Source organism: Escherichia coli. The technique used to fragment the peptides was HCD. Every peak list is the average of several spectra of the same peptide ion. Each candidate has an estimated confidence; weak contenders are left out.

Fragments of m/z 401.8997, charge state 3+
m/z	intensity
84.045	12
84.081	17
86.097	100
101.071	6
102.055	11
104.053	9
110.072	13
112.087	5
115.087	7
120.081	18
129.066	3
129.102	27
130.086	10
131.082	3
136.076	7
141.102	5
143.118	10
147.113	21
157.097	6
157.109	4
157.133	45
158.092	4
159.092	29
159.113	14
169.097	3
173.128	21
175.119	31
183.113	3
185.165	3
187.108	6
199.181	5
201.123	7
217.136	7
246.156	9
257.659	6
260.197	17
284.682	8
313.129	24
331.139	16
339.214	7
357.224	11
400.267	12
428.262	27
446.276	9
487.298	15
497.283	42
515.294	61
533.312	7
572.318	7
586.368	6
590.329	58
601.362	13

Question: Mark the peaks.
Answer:
| m/z | ion |
|---|---|
| 86.10 | imm L/I |
| 515.29 | b5 |
| 590.33 | y5 |
| 497.28 | b5-H2O |
| 159.09 | imm W |
| 129.10 | y1-H2O |
| 428.26 | b4 |
| 313.13 | int. GSW-H2O |
| 173.13 | int. VT-CO |
| 147.11 | y1 |
| 120.08 | b2-NH3^2+ |
| 260.20 | y2 |
| 84.08 | imm K-NH3 |
| 331.14 | int. GSW |
| 487.30 | a5 |
| 159.11 | int. SV-CO |
| 400.27 | a4 |
| 357.22 | b3 |
| 130.09 | y1-NH3 |
| 446.28 | y3 |
| 201.12 | int. VT |
| 533.31 | y4 |
| 572.32 | y5-H2O |
| 339.21 | b3-H2O |
| 157.10 | int. VG |
| 187.11 | int. SV |
| 112.09 | imm R-NH3 |
| 183.11 | int. VT-H2O |
| 169.10 | int. SV-H2O |

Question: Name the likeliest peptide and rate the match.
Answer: RVTASVGSWIK (confidence 0.99)

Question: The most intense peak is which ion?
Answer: The identity of the m/z 86.097 peak is imm L/I: the immonium ion of leucine or isoleucine.

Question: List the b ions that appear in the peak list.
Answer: b3, b4 and b5.

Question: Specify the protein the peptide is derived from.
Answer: Cell division protein FtsA (ftsA, P0ABH0), residues 400 to 410.